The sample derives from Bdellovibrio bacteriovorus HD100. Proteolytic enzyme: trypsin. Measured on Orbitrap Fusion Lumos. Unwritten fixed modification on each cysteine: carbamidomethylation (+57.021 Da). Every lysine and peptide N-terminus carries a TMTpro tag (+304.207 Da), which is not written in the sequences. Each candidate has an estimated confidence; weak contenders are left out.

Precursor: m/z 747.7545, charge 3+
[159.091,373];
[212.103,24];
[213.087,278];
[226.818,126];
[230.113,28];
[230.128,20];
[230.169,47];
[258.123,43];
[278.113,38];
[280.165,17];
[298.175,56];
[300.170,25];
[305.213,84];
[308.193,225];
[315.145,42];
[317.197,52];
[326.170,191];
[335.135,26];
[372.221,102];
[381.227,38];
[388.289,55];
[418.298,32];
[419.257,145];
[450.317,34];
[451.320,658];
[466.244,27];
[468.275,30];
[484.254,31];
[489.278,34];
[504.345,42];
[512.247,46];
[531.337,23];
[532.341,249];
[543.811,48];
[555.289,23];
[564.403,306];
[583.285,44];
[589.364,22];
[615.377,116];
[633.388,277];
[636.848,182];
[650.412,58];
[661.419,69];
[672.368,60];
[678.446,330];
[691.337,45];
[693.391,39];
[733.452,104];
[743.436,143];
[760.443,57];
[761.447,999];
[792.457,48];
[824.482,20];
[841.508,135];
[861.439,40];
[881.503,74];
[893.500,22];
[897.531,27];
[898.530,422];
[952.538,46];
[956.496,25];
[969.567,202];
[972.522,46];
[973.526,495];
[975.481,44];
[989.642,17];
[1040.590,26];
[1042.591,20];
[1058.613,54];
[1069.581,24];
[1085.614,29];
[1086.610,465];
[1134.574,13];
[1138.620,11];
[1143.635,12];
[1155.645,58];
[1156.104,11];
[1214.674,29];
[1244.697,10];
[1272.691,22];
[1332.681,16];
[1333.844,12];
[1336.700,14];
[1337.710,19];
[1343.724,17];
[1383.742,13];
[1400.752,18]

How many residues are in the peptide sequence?
14 residues in total.

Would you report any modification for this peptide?
None.

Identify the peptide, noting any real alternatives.
NITQPDLWAGYNLK, near certain

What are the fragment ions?
451.320 → y1
564.403 → y2
678.446 → y3
841.508 → y4
898.530 → y5
969.567 → y6
1155.645 → y7
419.257 → b1
532.341 → b2
633.388 → b3
761.447 → b4
973.526 → b6
1086.610 → b7
1272.691 → b8
1343.724 → b9
1400.752 → b10
661.419 → y3-17
824.482 → y4-17
881.503 → y5-17
952.538 → y6-17
1138.620 → y7-17
615.377 → b3-18
743.436 → b4-18
956.496 → b6-17
1069.581 → b7-17
504.345 → a2
733.452 → a4
1058.613 → a7
1244.697 → a8
212.103 → TQ-18 internal
213.087 → PD internal
230.113 → TQ internal
230.128 → WA-28 internal
258.123 → WA internal
278.113 → YN internal
300.170 → LW internal
315.145 → WAG internal
326.170 → PDL internal
335.135 → GYN internal
512.247 → PDLW internal
583.285 → PDLWA internal
159.091 → W immonium
305.213 → cleaved tag

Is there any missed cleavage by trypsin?
No site was missed.

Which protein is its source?
D-Ala-D-Ala carboxypeptidase 3 (S13) family (dacB, Q6MIC0), residues 219 to 232.